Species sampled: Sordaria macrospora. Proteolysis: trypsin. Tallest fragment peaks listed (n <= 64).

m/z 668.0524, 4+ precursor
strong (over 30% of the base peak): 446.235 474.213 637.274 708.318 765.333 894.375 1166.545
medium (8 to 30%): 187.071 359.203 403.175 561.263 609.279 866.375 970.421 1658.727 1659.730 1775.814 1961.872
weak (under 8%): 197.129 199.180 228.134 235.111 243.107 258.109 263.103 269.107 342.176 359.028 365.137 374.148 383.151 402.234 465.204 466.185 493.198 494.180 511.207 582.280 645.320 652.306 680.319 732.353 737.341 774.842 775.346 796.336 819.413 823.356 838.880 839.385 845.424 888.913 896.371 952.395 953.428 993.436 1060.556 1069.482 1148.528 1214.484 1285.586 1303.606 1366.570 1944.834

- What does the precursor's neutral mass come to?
  Result 2668.180 Da; calc: (m/z − 1.00728) × 4.

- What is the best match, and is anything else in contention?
  - RMDAYAGEVQNMHPVFDFDSPSR (confident)

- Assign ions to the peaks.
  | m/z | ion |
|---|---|
| 359.20 | y3 |
| 446.24 | y4 |
| 561.26 | y5 |
| 823.36 | y7 |
| 970.42 | y8 |
| 1166.55 | y10 |
| 1303.61 | y11 |
| 652.31 | y11^2+ |
| 774.84 | y13^2+ |
| 838.88 | y14^2+ |
| 1775.81 | y15 |
| 403.18 | b3 |
| 474.21 | b4 |
| 637.27 | b5 |
| 708.32 | b6 |
| 765.33 | b7 |
| 894.38 | b8 |
| 993.44 | b9 |
| 1961.87 | b17 |
| 342.18 | y3-17 |
| 1148.53 | y10-18 |
| 1285.59 | y11-18 |
| 1658.73 | y14-18 |
| 1659.73 | y14-17 |
| 1944.83 | b17-17 |
| 609.28 | a5 |
| 680.32 | a6 |
| 737.34 | a7 |
| 866.38 | a8 |
| 187.07 | int(DA) |
| 197.13 | int(PV) |
| 228.13 | int(VQ) |
| 243.11 | int(QN) |
| 258.11 | int(AGE) |
| 263.10 | int(FD) |
| 269.11 | int(MH) |
| 374.15 | int(QNM) |
| 383.15 | int(NMH) |
| 511.21 | int(QNMH) |

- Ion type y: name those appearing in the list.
  y3, y4, y5, y7, y8, y10, y11, y13, y14 and y15.

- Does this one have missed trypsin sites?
  Yes, 1; the enzyme did not cut after R1.

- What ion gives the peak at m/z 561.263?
  The identity of the m/z 561.263 peak is y5: the last 5 residues (DSPSR), charge 1+.